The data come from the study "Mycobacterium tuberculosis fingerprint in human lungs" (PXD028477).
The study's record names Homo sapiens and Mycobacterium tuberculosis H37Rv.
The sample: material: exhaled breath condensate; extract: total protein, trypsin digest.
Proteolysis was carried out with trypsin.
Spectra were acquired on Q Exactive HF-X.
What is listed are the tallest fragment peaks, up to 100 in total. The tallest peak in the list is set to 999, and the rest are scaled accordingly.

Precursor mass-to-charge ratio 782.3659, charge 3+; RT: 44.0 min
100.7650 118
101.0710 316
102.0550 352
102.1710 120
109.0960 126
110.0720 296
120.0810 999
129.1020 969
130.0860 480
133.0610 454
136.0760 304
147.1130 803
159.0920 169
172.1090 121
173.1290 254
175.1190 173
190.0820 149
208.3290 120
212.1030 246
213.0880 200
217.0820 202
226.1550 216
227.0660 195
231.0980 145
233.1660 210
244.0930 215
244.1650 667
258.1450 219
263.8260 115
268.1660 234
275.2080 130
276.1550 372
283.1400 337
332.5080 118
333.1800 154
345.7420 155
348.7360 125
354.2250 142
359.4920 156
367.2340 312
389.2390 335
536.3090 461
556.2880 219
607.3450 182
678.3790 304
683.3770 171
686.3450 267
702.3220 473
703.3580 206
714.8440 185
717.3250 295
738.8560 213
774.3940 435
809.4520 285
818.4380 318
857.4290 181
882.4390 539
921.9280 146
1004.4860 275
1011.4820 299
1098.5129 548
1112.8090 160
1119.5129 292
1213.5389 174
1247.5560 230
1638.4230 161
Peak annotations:
y1: 147.1130
y2: 276.1550
y3: 389.2390
y4: 536.3090
y5: 607.3450
y6: 678.3790
y8: 882.4390
y9: 1011.4820
y10: 1098.5129
b5: 556.2880
b6: 703.3580
b7: 774.3940
b9: 1004.4860
b10: 1119.5129
y1-18: 129.1020
y1-17: 130.0860
y2-18: 258.1450
y8-64: 818.4380
b8-18: 857.4290
a2: 233.1660
TE-18 internal: 213.0880
SE internal: 217.0820
TE internal: 231.0980
DQ internal: 244.0930
imm. Q: 101.0710
imm. E: 102.0550
imm. H: 110.0720
imm. F: 120.0810
Candidate sequences: {"LFHSAFATEDQSEGM[Oxidation]AAFIEK": "confident"}
Mods: oxidation on M15
Chemical formula: C104H153N25O35S
Error: +3.3 ppm
Matched intensity: 56%
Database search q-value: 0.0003
Taxon: Mycobacterium tuberculosis